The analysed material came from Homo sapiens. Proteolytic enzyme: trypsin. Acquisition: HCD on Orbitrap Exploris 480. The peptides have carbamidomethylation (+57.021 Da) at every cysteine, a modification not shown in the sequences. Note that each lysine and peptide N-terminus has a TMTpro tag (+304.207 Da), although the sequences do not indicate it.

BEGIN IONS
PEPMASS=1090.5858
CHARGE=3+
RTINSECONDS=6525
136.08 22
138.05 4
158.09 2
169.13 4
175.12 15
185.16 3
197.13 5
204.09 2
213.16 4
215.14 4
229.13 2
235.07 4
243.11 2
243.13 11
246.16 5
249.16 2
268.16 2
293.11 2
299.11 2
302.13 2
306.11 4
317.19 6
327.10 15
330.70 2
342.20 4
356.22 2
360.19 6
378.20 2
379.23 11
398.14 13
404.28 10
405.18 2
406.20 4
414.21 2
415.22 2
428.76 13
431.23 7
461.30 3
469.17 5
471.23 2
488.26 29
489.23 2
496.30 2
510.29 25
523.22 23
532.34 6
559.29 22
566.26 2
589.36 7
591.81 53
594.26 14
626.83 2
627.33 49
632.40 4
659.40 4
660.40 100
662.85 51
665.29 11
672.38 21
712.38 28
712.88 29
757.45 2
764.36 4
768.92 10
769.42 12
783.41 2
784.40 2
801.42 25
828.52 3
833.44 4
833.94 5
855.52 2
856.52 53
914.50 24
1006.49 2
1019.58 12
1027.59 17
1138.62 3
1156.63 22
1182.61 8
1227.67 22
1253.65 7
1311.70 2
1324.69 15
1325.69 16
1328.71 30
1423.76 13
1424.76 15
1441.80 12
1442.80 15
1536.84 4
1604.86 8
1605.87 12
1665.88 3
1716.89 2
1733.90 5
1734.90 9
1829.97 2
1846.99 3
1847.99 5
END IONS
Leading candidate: VGAGAPVYM[Dioxidation]AAVLEYLTAEILELAGNAAR (probable)
Modified residues: dioxidation on M9 | Formula: C140[13C]7H238N34[15N]2O45S | Precursor mass error: +0.5 ppm | Explained intensity: 74% | Order not shown by the fragments: none
Assignments:
175.12,y1
246.16,y2
317.19,y3
431.23,y4
488.26,y5
559.29,y6
672.38,y7
801.42,y8
914.50,y9
1027.59,y10
1156.63,y11
1227.67,y12
1328.71,y13
1441.80,y14
1604.86,y15
1733.90,y16
1846.99,y17
404.28,b1
461.30,b2
532.34,b3
589.36,b4
660.40,b5
757.45,b6
856.52,b7
1019.58,b8
1182.61,b9
1253.65,b10
1324.69,b11
1423.76,b12
1536.84,b13
1665.88,b14
158.09,y1-NH3
229.13,y2-NH3
414.21,y4-NH3
471.23,y5-NH3
783.41,y8-H2O
784.40,y8-NH3
1138.62,y11-H2O
1311.70,y13-NH3
1424.76,y14-NH3
712.88,y14-NH3++
1716.89,y16-NH3
1829.97,y17-NH3
632.40,a5
828.52,a7
169.13,PV-CO internal
185.16,VL-CO internal
197.13,PV internal
213.16,VL internal
215.14,LT internal
235.07,M[Dioxidation]A internal
243.11,AGN internal
243.13,LE internal
268.16,APV internal
293.11,EY internal
299.11,YM[Dioxidation]-CO internal
302.13,TAE internal
306.11,M[Dioxidation]AA internal
327.10,YM[Dioxidation] internal
342.20,VLE internal
356.22,EIL internal
360.19,PVY internal
378.20,YLT internal
398.14,YM[Dioxidation]A internal
405.18,M[Dioxidation]AAV internal
406.20,LEY internal
415.22,LTAE internal
469.17,YM[Dioxidation]AA internal
523.22,PVYM[Dioxidation] internal
594.26,PVYM[Dioxidation]A internal
665.29,PVYM[Dioxidation]AA internal
136.08,Y immonium
1325.69,b11 isotope
1442.80,y14 isotope
1605.87,y15 isotope
1734.90,y16 isotope
1847.99,y17 isotope